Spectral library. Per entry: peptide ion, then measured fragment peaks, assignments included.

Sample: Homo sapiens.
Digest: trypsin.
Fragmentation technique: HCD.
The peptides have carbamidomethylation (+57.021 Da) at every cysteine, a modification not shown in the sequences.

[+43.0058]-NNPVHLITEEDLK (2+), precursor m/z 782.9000
1. {110.07, 25} imm. H
2. {115.05, 11}
3. {120.08, 50}
4. {129.10, 100} y1-18
5. {130.09, 24} y1-17
6. {136.08, 17}
7. {147.11, 81} y1
8. {158.06, 13} b1
9. {169.13, 21}
10. {175.12, 21}
11. {202.85, 12}
12. {212.07, 13}
13. {234.28, 18}
14. {245.08, 13} internal ED
15. {249.12, 11}
16. {260.20, 59} y2
17. {272.10, 39} b2
18. {324.74, 10}
19. {329.18, 13}
20. {369.15, 13} b3
21. {375.22, 11} y3
22. {468.22, 20} b4
23. {504.27, 11} y4
24. {549.30, 15} y9^2
25. {701.34, 14} b6-17
26. {734.36, 22} y6
27. {838.40, 21}
28. {847.45, 39} y7
29. {960.53, 15} y8
30. {1000.39, 16}
31. {1097.59, 42} y9
32. {1341.16, 12}
Certainty: near certain, 99%

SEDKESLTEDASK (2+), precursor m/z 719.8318
1. {111.40, 8}
2. {111.41, 13}
3. {126.06, 7}
4. {126.50, 5}
5. {129.10, 100} y1-18
6. {130.09, 9} y1-17
7. {147.11, 13} y1
8. {148.06, 5}
9. {154.05, 5}
10. {171.08, 11}
11. {189.09, 14} a2
12. {199.07, 6} b2-18
13. {209.09, 9}
14. {213.99, 15}
15. {216.13, 8} y2-18
16. {217.08, 35} b2
17. {226.12, 61}
18. {234.15, 36} y2
19. {244.13, 51} internal DK
20. {273.02, 6}
21. {284.01, 55}
22. {305.18, 61} y3
23. {313.03, 18}
24. {315.04, 12}
25. {315.75, 7}
26. {332.11, 10} b3
27. {334.93, 8}
28. {337.15, 10}
29. {361.18, 7}
30. {373.17, 10} internal EDK
31. {420.21, 34} y4
32. {445.57, 10}
33. {445.63, 32}
34. {460.20, 29} b4
35. {509.99, 14}
36. {549.25, 15} y5
37. {554.28, 29} y10^2
38. {571.24, 18} b5-18
39. {589.25, 51} b5
40. {611.80, 36} y11^2
41. {612.79, 9}
42. {632.28, 8} y6-18
43. {650.30, 59} y6
44. {710.83, 11} prec-18^2
45. {711.33, 12} prec-17^2
46. {711.84, 9}
47. {763.38, 13} y7
48. {837.42, 11}
49. {850.42, 82} y8
50. {961.45, 29} y9-18
51. {979.46, 90} y9
52. {1223.59, 12}
Certainty: near certain, 99%

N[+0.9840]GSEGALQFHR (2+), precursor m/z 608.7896
1. {110.07, 8} imm. H
2. {115.09, 9}
3. {127.05, 7}
4. {129.10, 5}
5. {143.08, 13}
6. {145.06, 12} a2
7. {158.09, 5} y1-17
8. {173.06, 15} b2
9. {175.12, 60} y1
10. {189.09, 6} internal SE-28
11. {196.07, 8}
12. {199.07, 17} internal SE-18
13. {201.12, 12}
14. {214.08, 8}
15. {215.07, 5}
16. {217.08, 12} internal SE
17. {224.07, 12}
18. {232.09, 6} a3
19. {242.08, 23} b3-18
20. {242.15, 5} internal LQ
21. {252.15, 7}
22. {256.09, 9} internal GSE-18
23. {258.11, 36} internal EGA
24. {260.09, 10} b3
25. {274.10, 12} internal GSE
26. {285.13, 7} internal FH
27. {294.17, 5} y2-18
28. {295.15, 6} y2-17
29. {312.18, 32} y2
30. {313.11, 5}
31. {325.12, 6}
32. {325.19, 5}
33. {343.13, 5}
34. {343.20, 5}
35. {353.11, 10}
36. {371.12, 12} b4-18
37. {410.13, 7}
38. {414.73, 10} y7^2
39. {428.14, 6} b5-18
40. {448.25, 11}
41. {459.25, 56} y3
42. {470.24, 10} y8-18^2
43. {481.17, 8}
44. {499.18, 9} b6-18
45. {517.19, 5} b6
46. {522.77, 5} y9^2
47. {523.27, 6} y9^2+i
48. {542.27, 5} y10-18^2
49. {551.28, 8} y10^2
50. {561.34, 26}
51. {569.30, 10} y4-18
52. {570.28, 14} y4-17
53. {587.31, 65} y4
54. {676.36, 7}
55. {683.37, 5} y5-17
56. {700.39, 77} y5
57. {733.38, 27}
58. {771.43, 30} y6
59. {811.42, 7} y7-17
60. {828.45, 100} y7
61. {847.43, 27}
62. {940.47, 5} y8-17
63. {957.49, 24} y8
64. {960.51, 5}
Certainty: near certain, 99%

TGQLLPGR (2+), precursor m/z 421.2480
1. {110.07, 100}
2. {120.08, 49}
3. {129.07, 6}
4. {129.10, 42}
5. {130.09, 32}
6. {131.08, 17} a2
7. {138.07, 6}
8. {141.07, 8} b2-18
9. {147.11, 37}
10. {157.13, 5}
11. {158.09, 7} y1-17
12. {159.08, 29} b2
13. {169.06, 7}
14. {169.13, 7}
15. {172.11, 6}
16. {175.12, 31} y1
17. {176.10, 7}
18. {178.13, 8}
19. {185.13, 9}
20. {186.09, 19}
21. {196.14, 7}
22. {197.13, 13}
23. {199.18, 8}
24. {206.13, 4}
25. {214.15, 8}
26. {223.16, 73}
27. {224.14, 5}
28. {227.18, 9}
29. {232.14, 5} y2
30. {234.12, 6}
31. {251.15, 36}
32. {269.12, 4} b3-18
33. {269.16, 4}
34. {272.17, 5}
35. {276.17, 5}
36. {287.14, 31} b3
37. {294.18, 17}
38. {296.20, 4}
39. {299.17, 15} internal GQL
40. {311.18, 4} y3-18
41. {312.17, 20} y3-17
42. {329.19, 91} y3
43. {337.22, 5}
44. {346.22, 13}
45. {355.20, 5}
46. {364.23, 9}
47. {391.20, 6}
48. {400.22, 6} b4
49. {408.22, 10}
50. {435.27, 16}
51. {442.28, 45} y4
52. {462.23, 5}
53. {479.26, 10}
54. {549.32, 9}
55. {555.36, 59} y5
56. {592.34, 19} b6-18
57. {600.34, 5}
58. {666.39, 7} y6-17
59. {683.42, 9} y6
60. {705.43, 12}
61. {723.42, 6} y7-17
62. {740.44, 9} y7
63. {743.37, 4}
64. {771.41, 4}
Certainty: near certain, 99%

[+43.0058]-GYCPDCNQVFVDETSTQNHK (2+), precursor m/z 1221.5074
1. {175.12, 5}
2. {264.10, 15} b2
3. {281.12, 29}
4. {284.17, 12} y2
5. {373.12, 13} internal CPD
6. {381.12, 6}
7. {398.21, 12} y3
8. {424.13, 7} b3
9. {487.16, 15} internal PDCN
10. {504.18, 5}
11. {574.29, 6}
12. {615.21, 19}
13. {627.32, 6} y5
14. {697.26, 6}
15. {714.27, 8}
16. {714.35, 19} y6
17. {766.15, 6}
18. {775.25, 6}
19. {808.41, 12}
20. {815.41, 21} y7
21. {861.36, 6}
22. {898.05, 5}
23. {903.91, 19} y15^2
24. {926.43, 7} y8-18
25. {944.44, 40} y8
26. {995.34, 5}
27. {1000.93, 10} y17-18^2
28. {1001.44, 25} y17-17^2
29. {1009.95, 83} y17^2
30. {1036.44, 14}
31. {1036.94, 21}
32. {1038.33, 20} b8
33. {1042.44, 5} y9-17
34. {1059.47, 70} y9
35. {1081.47, 19}
36. {1081.95, 16}
37. {1089.98, 30}
38. {1090.46, 37}
39. {1094.39, 5}
40. {1120.40, 6}
41. {1137.41, 24} b9
42. {1138.39, 11}
43. {1158.54, 45} y10
44. {1171.50, 10} y19^2
45. {1191.99, 13}
46. {1200.01, 91}
47. {1204.99, 12}
48. {1213.00, 51} prec-17^2
49. {1284.48, 6} b10
50. {1287.58, 5}
51. {1288.59, 6} y11-17
52. {1305.61, 100} y11
53. {1346.58, 31}
54. {1348.60, 6}
55. {1387.68, 5}
56. {1404.68, 33} y12
57. {1408.68, 10}
58. {1409.66, 6}
59. {1532.73, 6} y13
60. {1646.77, 15} y14
61. {1756.88, 5}
62. {1806.80, 6} y15
63. {2018.89, 33} y17
64. {2020.93, 9}
Certainty: near certain, 99%